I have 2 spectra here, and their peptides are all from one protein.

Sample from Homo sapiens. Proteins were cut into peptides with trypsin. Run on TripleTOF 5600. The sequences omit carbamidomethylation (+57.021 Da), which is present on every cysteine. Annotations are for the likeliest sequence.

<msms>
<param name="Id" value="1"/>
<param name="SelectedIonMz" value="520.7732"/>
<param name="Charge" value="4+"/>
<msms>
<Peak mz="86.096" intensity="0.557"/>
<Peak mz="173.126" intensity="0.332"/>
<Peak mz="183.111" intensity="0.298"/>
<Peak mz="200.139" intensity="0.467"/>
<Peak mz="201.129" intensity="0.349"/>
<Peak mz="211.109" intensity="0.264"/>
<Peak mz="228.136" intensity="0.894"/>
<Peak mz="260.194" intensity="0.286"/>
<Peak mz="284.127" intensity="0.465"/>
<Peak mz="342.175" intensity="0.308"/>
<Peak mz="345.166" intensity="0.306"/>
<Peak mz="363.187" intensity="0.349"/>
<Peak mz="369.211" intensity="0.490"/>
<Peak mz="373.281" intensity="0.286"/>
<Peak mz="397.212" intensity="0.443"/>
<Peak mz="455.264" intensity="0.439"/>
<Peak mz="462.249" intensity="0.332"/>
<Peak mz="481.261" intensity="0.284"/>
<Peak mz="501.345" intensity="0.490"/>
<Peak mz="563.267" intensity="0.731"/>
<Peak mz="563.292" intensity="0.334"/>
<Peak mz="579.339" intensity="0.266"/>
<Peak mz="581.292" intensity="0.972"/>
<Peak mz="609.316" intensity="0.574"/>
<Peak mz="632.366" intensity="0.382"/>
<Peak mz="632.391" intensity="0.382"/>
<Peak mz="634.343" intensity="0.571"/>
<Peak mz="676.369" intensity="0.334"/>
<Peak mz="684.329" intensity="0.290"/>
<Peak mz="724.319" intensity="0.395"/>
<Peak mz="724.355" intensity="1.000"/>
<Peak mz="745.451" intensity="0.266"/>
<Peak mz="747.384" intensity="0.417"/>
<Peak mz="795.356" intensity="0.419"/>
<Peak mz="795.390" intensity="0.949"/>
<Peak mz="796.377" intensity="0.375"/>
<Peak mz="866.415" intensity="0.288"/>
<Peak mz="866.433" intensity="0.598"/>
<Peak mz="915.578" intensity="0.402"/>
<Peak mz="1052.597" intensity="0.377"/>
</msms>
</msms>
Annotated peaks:
* 260.194 = y2
* 373.281 = y3
* 501.345 = y4
* 632.391 = y5
* 745.451 = y6
* 915.578 = y8
* 228.136 = b2
* 342.175 = b3
* 455.264 = b4
* 684.329 = b6
* 747.384 = y13-H2O 2+
* 211.109 = b2-NH3
* 795.356 = b7-H2O
* 200.139 = a2
* 86.096 = imm(L/I)
Rank 1: NLNLNDESQHGLLMQLLK (secure)

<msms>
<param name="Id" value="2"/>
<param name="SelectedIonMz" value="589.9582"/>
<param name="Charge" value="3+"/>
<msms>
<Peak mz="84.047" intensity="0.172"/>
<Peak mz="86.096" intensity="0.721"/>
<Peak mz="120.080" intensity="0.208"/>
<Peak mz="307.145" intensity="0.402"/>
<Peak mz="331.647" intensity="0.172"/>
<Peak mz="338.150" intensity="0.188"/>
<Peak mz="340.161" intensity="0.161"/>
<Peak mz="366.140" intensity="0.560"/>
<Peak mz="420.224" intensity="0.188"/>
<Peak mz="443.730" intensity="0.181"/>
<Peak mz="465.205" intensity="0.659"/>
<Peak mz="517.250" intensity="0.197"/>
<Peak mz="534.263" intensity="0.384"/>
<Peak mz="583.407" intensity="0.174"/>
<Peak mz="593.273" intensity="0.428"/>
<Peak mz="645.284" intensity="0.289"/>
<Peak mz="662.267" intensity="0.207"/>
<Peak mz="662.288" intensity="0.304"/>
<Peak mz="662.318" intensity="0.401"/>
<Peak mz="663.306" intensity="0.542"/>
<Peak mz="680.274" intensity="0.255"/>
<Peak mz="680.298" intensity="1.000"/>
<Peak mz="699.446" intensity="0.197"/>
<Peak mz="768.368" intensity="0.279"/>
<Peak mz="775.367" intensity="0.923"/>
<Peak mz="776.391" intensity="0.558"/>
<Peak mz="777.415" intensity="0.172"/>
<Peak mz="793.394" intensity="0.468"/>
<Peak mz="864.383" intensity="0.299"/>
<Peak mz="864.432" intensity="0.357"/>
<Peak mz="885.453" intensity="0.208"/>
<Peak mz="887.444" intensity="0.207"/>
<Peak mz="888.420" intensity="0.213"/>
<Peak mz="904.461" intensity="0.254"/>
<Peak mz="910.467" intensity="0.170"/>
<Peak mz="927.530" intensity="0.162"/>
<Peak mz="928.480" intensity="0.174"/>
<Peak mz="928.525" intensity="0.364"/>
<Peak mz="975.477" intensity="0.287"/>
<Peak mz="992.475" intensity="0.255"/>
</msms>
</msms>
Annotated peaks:
* 307.145 = y2
* 420.224 = y3
* 534.263 = y4
* 663.306 = y5
* 776.391 = y6
* 904.461 = y7
* 975.477 = y8
* 366.140 = b3
* 465.205 = b4
* 593.273 = b5
* 680.298 = b6
* 793.394 = b7
* 864.432 = b8
* 992.475 = b9
* 517.250 = y4-NH3
* 887.444 = y7-NH3
* 443.730 = y7-H2O 2+
* 662.288 = b6-H2O
* 331.647 = b6-H2O 2+
* 775.367 = b7-H2O
* 338.150 = a3
* 86.096 = imm(L/I)
Rank 1: (ac)-ADHVQSLAQLENLCK (secure)

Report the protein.
Exportin-7 (XPO7, Q9UIA9).

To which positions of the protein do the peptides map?
ADHVQSLAQLENLCK (2-16), NLNLNDESQHGLLMQLLK (204-221).

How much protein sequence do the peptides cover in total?
The sequence coverage is 33 of 1087 residues, equal to 3%.